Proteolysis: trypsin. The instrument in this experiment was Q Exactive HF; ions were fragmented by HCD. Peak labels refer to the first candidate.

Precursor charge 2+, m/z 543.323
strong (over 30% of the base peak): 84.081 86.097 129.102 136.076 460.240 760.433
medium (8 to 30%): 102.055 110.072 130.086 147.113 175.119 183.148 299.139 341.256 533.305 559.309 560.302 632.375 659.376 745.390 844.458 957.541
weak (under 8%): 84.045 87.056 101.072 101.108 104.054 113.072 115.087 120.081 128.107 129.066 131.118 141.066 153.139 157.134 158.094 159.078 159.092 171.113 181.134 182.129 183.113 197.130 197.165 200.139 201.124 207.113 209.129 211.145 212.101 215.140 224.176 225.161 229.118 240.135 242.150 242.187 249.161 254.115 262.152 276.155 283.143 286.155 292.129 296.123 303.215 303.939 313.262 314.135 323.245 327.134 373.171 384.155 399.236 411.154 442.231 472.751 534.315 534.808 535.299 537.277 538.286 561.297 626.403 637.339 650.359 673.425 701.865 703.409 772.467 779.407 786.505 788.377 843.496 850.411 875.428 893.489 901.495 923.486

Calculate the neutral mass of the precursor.
Multiplying (m/z − 1.00728) by 2 gives a neutral mass of 1084.631 Da.

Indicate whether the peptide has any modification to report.
No reportable modification.

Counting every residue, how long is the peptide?
9 residues in total.

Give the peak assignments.
  147.113 y1
  276.155 y2
  460.240 y4
  559.309 y5
  745.390 y6
  844.458 y7
  957.541 y8
  242.187 b2
  341.256 b3
  626.403 b5
  129.102 y1-H2O
  130.086 y1-NH3
  442.231 y4-H2O
  224.176 b2-H2O
  225.161 b2-NH3
  323.245 b3-H2O
  101.108 a1
  313.262 a3
  534.315 parent-H2O 2+
  534.808 parent-NH3 2+
  296.123 internal PSE-H2O
  314.135 internal PSE
  399.236 internal LVW
  84.045 Imm-E-H2O
  84.081 Imm-K-NH3
  86.097 Imm-L/I
  102.055 Imm-E
  159.092 Imm-W

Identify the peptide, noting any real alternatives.
KLVWVPSEK 0.99
Another precursor seems to contribute: YYGAVGSTLR, charge 2, m/z 543.78; its peaks: y1 175.119, b2 327.134, b3 384.155, y5 533.305, y6 632.375, y7 703.409, y8 760.433